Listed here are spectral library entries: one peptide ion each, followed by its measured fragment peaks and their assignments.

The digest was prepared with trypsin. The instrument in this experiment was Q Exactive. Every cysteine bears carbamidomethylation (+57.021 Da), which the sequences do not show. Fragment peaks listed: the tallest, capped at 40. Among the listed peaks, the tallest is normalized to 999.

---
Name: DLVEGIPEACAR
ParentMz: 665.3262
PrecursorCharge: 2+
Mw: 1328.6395
mz: [159.092, 175.119, 183.113, 187.072, 199.109, 201.124, 227.104, 229.119, 253.172, 259.106, 286.140, 297.180, 298.143, 328.187, 355.163, 415.186, 477.224, 486.255, 496.245, 514.251, 517.273, 686.298, 703.320, 802.408, 816.393, 873.424, 1002.468, 1087.536, 1101.557]
rel_int: [20, 113, 31, 25, 26, 384, 38, 450, 27, 27, 167, 32, 25, 85, 22, 41, 119, 24, 28, 83, 26, 41, 999, 45, 34, 301, 259, 91, 35]
label: [null, "y1", null, "internal-EG", "internal-PE-CO", "a2", "internal-PE", "b2", null, null, "internal-VEG", null, null, "b3", null, null, "y4", "a5", "b5-H2O", "b5", null, "y6-NH3", "y6", null, null, "y8", "y9", null, null]
Match confidence: 99%

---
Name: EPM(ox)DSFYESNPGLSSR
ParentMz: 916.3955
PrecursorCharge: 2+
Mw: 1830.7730
mz: [175.120, 253.120, 262.147, 332.094, 349.183, 356.128, 407.160, 471.153, 540.177, 558.186, 616.344, 687.246, 817.421, 946.464, 1109.530, 1256.592, 1459.643]
rel_int: [145, 125, 131, 143, 466, 513, 143, 195, 759, 259, 999, 258, 532, 667, 956, 237, 205]
label: ["y1", null, "y2", null, "y3", "b3-H2O", null, "b4-H2O", null, "b5-H2O", "y6", null, "y8", "y9", "y10", "y11", null]
Match confidence: 99%

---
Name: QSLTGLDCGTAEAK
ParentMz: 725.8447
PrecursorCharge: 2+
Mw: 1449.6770
mz: [169.133, 198.088, 216.098, 218.150, 227.670, 296.101, 311.172, 329.184, 335.050, 395.193, 413.203, 452.216, 576.303, 716.845, 736.336, 851.358, 1021.461, 1122.511]
rel_int: [134, 284, 341, 281, 163, 162, 233, 226, 175, 322, 289, 210, 218, 256, 362, 806, 999, 318]
label: [null, "b2-H2O", "b2", "y2", null, null, "b3-H2O", "b3", null, null, "b4-NH3", null, "y6", "parent-H2O 2+", "y7", "y8", "y10", "y11"]
Match confidence: 99%

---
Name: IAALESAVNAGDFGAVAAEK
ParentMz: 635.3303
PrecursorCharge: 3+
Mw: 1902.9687
mz: [157.134, 166.001, 171.149, 173.129, 175.120, 183.150, 185.129, 197.129, 211.144, 212.105, 213.088, 214.121, 228.136, 242.150, 254.150, 256.166, 258.145, 294.149, 370.425, 396.228, 418.232, 517.299, 588.341, 638.348, 645.358, 656.362, 657.408, 726.330, 770.494, 792.420, 907.440, 964.481]
rel_int: [242, 107, 172, 145, 308, 291, 636, 149, 148, 128, 137, 138, 186, 268, 195, 507, 132, 163, 142, 167, 460, 193, 257, 184, 739, 169, 999, 217, 292, 512, 238, 514]
label: ["a2", null, null, null, null, null, "b2", null, null, null, null, "internal-VN", "internal-GAV", "internal-AVA", null, "b3", "y2-H2O", null, null, null, "y4", "y5", "y6", "b7-H2O", "y7", "b7", null, null, null, "y8", "y9", "y10"]
Match confidence: 99%

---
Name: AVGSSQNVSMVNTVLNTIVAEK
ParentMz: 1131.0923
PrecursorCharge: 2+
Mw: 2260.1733
mz: [216.098, 228.134, 276.155, 315.166, 347.192, 446.261, 530.256, 556.237, 559.346, 573.261, 609.262, 627.278, 644.297, 660.397, 698.348, 725.353, 726.349, 743.370, 745.389, 774.438, 812.380, 830.403, 887.523, 943.442, 961.440, 986.579, 1042.499, 1043.493, 1060.511, 1087.652, 1122.092, 1122.578, 1123.576, 1201.679, 1300.751, 1431.800, 1502.783, 1518.820, 1617.898, 1731.933]
rel_int: [51, 49, 111, 47, 394, 392, 48, 52, 128, 102, 50, 131, 161, 122, 83, 50, 190, 374, 44, 209, 85, 92, 358, 55, 105, 143, 42, 79, 43, 197, 42, 76, 93, 657, 381, 210, 73, 999, 212, 212]
label: ["internal-SQ", "b3", "y2", "b4", "y3", "y4", "b6", null, "y5", null, null, "b7-NH3", "b7", "y6", null, "b8-H2O", "b8-NH3", "b8", null, "y7", null, "b9", "y8", "b10-H2O", "b10", "y9", "b11-H2O", "b11-NH3", "b11", null, "parent-H2O 2+", "parent-NH3 2+", null, "y11", "y12", "y13", null, "y14", "y15", "y16"]
Match confidence: 99%